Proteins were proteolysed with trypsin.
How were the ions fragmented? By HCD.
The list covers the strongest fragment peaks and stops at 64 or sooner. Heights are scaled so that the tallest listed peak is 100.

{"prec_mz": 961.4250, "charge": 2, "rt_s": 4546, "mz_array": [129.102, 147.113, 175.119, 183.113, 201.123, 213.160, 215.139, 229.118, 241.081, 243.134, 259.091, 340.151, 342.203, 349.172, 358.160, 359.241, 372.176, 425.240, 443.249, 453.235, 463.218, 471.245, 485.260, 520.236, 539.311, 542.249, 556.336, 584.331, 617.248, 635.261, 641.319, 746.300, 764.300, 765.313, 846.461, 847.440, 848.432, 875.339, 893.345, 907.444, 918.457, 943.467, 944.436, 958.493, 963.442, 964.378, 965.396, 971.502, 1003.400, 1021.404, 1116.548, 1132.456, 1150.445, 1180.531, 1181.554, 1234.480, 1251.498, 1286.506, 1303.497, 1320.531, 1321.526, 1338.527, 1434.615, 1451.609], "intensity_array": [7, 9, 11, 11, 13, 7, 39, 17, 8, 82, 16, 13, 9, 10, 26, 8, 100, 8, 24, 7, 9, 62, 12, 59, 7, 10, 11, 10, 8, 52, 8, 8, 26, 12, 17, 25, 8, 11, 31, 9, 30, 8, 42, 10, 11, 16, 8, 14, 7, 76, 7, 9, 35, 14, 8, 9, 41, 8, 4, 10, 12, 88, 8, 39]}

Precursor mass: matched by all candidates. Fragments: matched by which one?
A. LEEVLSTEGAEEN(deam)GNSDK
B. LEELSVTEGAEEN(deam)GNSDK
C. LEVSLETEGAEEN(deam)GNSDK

Answer: A
Matching b and y ions: 17 for A, 14 for B and 13 for C.

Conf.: firm, 99%
Matched peaks: 129.10 = y1-H2O+, 147.11 = y1+, 183.11 = int(LS-H2O), 201.12 = int(LS), 213.16 = int(VL), 215.14 = a2+, 229.12 = int(EV), 241.08 = int(EE-H2O), 243.13 = b2+, 259.09 = int(EE), 340.15 = int(EEV-H2O), 342.20 = int(EVL), 349.17 = y3+, 358.16 = int(EEV), 372.18 = b3+, 443.25 = a4+, 453.24 = b4-H2O+, 463.22 = y4+, 471.25 = b4+, 520.24 = y5+, 556.34 = a5+, 584.33 = b5+, 617.25 = y6-H2O+, 635.26 = y6+, 746.30 = y7-H2O+, 764.30 = y7+, 875.34 = y8-H2O+, 893.35 = y8+, 964.38 = y9+, 1003.40 = y10-H2O+, 1021.40 = y10+, 1150.45 = y11+, 1234.48 = y12-NH3+, 1251.50 = y12+, 1320.53 = y13-H2O+, 1321.53 = y13-H2O+ isotope, 1338.53 = y13+, 1451.61 = y14+